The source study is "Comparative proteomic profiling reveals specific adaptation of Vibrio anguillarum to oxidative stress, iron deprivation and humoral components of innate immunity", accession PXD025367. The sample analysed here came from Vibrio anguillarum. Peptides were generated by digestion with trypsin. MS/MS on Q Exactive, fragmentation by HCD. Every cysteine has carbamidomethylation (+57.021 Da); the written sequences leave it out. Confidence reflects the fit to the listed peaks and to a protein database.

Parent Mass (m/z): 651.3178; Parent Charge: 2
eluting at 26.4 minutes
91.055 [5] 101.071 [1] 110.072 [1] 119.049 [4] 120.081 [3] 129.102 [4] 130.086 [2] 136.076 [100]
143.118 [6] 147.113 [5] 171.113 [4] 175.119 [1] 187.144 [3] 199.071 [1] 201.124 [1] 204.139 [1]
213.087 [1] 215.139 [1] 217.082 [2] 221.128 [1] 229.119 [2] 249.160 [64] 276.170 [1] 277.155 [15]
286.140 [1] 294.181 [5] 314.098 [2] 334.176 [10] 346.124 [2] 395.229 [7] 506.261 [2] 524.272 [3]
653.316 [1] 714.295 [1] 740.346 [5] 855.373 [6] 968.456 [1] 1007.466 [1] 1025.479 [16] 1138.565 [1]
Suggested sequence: YLGLDSEETFK 99%
Elemental formula: C59H88N12O21
Error: +1.8 ppm
Explained intensity: 92%
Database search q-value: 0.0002
Source protein: Thioredoxin reductase (trxB, A0AAW4ARH1)
Taxon: Vibrio anguillarum
Neutral mass: 1300.621 Da
Peak labels: 120.081 = imm(F); 129.102 = y(1)-18; 130.086 = y(1)-17; 136.076 = imm(Y); 143.118 = int(LG-28); 147.113 = y(1); 171.113 = int(LG); 199.071 = int(SE-18); 201.124 = int(LD-28); 217.082 = int(SE); 229.119 = int(LD); 249.160 = a(2); 276.170 = y(2)-18; 277.155 = b(2); 286.140 = int(GLD); 294.181 = y(2); 334.176 = b(3); 346.124 = int(SEE); 395.229 = y(3); 506.261 = y(4)-18; 524.272 = y(4); 653.316 = y(5); 740.346 = y(6); 855.373 = y(7); 968.456 = y(8); 1007.466 = y(9)-18; 1025.479 = y(9); 1138.565 = y(10)